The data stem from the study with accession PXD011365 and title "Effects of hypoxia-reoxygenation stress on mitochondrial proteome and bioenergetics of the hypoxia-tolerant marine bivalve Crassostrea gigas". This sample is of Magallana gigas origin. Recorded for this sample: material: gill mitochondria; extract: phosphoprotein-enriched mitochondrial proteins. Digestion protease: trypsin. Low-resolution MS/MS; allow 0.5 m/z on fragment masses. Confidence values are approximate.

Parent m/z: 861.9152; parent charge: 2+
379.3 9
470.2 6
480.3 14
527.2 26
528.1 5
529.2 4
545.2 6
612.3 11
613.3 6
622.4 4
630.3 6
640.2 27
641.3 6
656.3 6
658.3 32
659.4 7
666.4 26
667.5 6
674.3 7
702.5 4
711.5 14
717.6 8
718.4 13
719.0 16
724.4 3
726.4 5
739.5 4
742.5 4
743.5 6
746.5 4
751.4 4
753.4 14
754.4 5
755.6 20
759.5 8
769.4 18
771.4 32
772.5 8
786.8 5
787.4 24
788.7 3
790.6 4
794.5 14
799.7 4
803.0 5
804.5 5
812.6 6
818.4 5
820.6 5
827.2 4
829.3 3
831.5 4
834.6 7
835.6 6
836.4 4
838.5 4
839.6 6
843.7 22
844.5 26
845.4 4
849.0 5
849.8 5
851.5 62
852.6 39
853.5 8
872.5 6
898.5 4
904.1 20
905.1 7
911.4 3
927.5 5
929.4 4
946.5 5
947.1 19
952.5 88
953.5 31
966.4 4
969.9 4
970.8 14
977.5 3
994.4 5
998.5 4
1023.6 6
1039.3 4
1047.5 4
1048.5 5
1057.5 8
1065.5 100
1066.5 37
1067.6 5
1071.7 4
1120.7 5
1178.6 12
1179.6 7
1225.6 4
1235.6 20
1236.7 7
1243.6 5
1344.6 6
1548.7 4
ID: EGDWGIITGQWTGFR 99%
Mods: none; Calculated mass: 1721.8162 Da; Explained intensity: 65%; Backbone bonds with an ion: 12 of 14; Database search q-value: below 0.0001; Neutral mass: 1721.816 Da; Residues whose order the peaks leave open: E1-G2, G13-F14
Labelled peaks:
  379.3 y(3)
  470.2 b(4)-H2O
  480.3 y(4)
  527.2 b(5)-H2O
  528.1 b(5)-H2O isotope
  545.2 b(5)
  630.3 a(6)
  640.2 b(6)-H2O
  658.3 b(6)
  659.4 b(6) isotope
  666.4 y(5)
  667.5 y(5) isotope
  711.5 y(12) 2+
  753.4 b(7)-H2O
  754.4 b(7)-H2O isotope
  769.4 y(13) 2+
  771.4 b(7)
  772.5 b(7) isotope
  794.5 y(6)
  844.5 a(8)
  851.5 y(7)
  852.6 y(7) isotope
  872.5 b(8)
  911.4 b(9)-H2O
  929.4 b(9)
  952.5 y(8)
  953.5 y(8) isotope
  1047.5 y(9)-H2O
  1048.5 y(9)-NH3
  1057.5 b(10)
  1065.5 y(9)
  1066.5 y(9) isotope
  1178.6 y(10)
  1179.6 y(10) isotope
  1225.6 b(11)-H2O
  1235.6 y(11)
  1236.7 y(11) isotope
  1243.6 b(11)
  1344.6 b(12)
  1548.7 b(14)